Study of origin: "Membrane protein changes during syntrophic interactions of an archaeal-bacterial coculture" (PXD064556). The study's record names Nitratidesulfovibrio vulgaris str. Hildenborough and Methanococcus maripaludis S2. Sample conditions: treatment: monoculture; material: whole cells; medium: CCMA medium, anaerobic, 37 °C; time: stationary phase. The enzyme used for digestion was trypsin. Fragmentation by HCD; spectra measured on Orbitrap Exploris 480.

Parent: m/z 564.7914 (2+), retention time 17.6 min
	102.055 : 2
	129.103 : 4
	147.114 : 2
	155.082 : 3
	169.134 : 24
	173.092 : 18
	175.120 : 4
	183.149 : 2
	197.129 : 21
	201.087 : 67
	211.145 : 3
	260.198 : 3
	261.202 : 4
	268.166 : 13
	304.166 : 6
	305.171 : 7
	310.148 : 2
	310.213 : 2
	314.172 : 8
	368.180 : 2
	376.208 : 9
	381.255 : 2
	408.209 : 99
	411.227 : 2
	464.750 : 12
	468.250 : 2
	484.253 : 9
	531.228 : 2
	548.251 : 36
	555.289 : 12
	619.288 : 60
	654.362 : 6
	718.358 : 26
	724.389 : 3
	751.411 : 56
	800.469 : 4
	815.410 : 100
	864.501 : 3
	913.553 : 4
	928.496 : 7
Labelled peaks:
mz,ion
175.120,y1+ +R
304.166,y2+ +E
548.251,y4+ +PM(ox)
619.288,y5+ +A
310.148,y5++
718.358,y6+ +V
815.410,y7+ +P
408.209,y7++
928.496,y8+ +L
464.750,y8++
201.087,b2+ +AE
314.172,b3+ +L
411.227,b4+ +P
484.253,y4-CH4SO+
531.228,y4-NH3+
555.289,y5-CH4SO+
654.362,y6-CH4SO+
751.411,y7-CH4SO+
376.208,y7-CH4SO++
864.501,y8-CH4SO+
173.092,a2+
169.134,int(PV-CO)
183.149,int(LP-CO)
197.129,int(PV)
211.145,int(LP)
268.166,int(PVA)
310.213,int(LPV)
102.055,Imm-E
Likeliest peptide: AELPVAPM(ox)ER, very strong
Mods: oxidation on M8; Error: +3.3 ppm; Explained intensity: 94%; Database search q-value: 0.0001